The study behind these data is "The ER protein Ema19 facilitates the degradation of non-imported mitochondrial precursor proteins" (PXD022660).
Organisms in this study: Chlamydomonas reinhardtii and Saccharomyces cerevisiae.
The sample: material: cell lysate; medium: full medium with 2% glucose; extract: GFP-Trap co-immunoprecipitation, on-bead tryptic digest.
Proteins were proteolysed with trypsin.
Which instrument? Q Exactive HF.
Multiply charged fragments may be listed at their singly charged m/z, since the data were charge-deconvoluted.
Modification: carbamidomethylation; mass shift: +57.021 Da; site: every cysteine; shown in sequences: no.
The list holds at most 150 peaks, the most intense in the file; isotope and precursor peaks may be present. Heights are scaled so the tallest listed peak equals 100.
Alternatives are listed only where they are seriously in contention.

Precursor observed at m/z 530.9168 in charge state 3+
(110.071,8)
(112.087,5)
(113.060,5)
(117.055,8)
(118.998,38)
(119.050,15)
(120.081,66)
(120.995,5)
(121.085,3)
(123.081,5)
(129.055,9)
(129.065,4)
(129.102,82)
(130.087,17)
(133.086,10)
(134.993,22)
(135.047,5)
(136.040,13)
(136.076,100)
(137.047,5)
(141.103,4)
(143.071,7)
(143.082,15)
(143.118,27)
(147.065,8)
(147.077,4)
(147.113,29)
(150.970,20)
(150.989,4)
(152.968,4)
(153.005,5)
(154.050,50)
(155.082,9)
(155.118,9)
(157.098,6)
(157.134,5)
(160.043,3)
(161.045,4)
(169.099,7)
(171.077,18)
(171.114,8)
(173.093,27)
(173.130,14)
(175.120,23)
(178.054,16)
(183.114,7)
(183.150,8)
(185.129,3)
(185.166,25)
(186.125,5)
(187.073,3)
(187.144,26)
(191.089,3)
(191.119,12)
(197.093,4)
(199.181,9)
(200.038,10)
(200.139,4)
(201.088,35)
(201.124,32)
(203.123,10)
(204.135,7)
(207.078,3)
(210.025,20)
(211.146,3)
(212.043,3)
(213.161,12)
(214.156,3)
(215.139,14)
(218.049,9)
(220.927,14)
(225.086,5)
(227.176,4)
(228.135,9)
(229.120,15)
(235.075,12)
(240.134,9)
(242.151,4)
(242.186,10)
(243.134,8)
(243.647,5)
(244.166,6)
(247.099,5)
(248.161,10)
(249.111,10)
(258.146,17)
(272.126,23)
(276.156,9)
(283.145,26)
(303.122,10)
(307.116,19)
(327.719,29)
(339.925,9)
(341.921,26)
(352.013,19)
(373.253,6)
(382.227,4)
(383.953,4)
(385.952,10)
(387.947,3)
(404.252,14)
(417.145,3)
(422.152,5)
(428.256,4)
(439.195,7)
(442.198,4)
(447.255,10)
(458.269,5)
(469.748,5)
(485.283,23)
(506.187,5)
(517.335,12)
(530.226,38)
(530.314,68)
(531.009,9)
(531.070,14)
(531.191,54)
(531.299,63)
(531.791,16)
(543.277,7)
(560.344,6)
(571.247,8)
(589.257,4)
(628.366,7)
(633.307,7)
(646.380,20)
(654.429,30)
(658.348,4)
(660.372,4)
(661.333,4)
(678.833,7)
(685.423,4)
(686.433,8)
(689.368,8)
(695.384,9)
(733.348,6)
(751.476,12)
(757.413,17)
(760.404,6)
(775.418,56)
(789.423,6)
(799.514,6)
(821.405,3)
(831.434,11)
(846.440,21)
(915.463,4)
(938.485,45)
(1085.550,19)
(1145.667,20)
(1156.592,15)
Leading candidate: SM[Oxidation]AEAFYEELKEK, 99%
Mass error: +0.2 ppm; Explained intensity: 29%; Bond coverage: 10 of 12; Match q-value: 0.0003; Precursor neutral mass: 1589.729 Da
Assigned peaks: 120.08 -> imm F, 121.09 -> imm F isotope, 129.10 -> y(1)-H2O, 130.09 -> y(1)-NH3, 136.08 -> imm Y, 147.11 -> y(1), 171.08 -> b(2)-CH4SO, 207.08 -> a(2), 235.08 -> b(2), 258.15 -> y(2)-H2O, 272.13 -> int(AEA), 276.16 -> y(2), 404.25 -> y(3), 417.15 -> b(4)-H2O, 469.75 -> y(7)^2+, 506.19 -> b(5), 517.34 -> y(4), 543.28 -> y(8)^2+, 628.37 -> y(5)-H2O, 646.38 -> y(5), 678.83 -> y(11)^2+, 757.41 -> y(6)-H2O, 775.42 -> y(6), 938.49 -> y(7), 1085.55 -> y(8), 1156.59 -> y(9)